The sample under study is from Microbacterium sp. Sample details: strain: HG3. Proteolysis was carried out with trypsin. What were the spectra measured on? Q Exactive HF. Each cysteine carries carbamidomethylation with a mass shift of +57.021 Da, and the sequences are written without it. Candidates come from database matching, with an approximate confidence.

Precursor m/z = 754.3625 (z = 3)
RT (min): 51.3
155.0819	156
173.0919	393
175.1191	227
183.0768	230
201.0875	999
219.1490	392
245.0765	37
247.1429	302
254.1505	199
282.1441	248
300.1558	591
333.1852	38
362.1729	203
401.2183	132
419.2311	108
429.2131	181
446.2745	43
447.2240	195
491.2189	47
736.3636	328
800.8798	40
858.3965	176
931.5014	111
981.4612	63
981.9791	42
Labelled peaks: 175.1191 (y1) | 333.1852 (y3) | 446.2745 (y4) | 931.5014 (y8) | 736.3636 (y14++) | 800.8798 (y15++) | 858.3965 (y16++) | 981.4612 (y18++) | 201.0875 (b2) | 300.1558 (b3) | 447.2240 (b4) | 183.0768 (b2-H2O) | 282.1441 (b3-H2O) | 429.2131 (b4-H2O) | 173.0919 (a2) | 419.2311 (a4) | 155.0819 (PG internal) | 219.1490 (VF-CO internal) | 245.0765 (DE internal) | 247.1429 (VF internal) | 362.1729 (FVD internal)
Top hit: EAVFVDEPGPSSDEAREIASR (99%)
PTMs: none
Theoretical neutral mass: 2260.0608 Da
Error: +2.2 ppm
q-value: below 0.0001
Neutral mass: 2260.066 Da
Order not fixed by the main ion series: E1-A2, P8-D13, E14-E17, A19-S20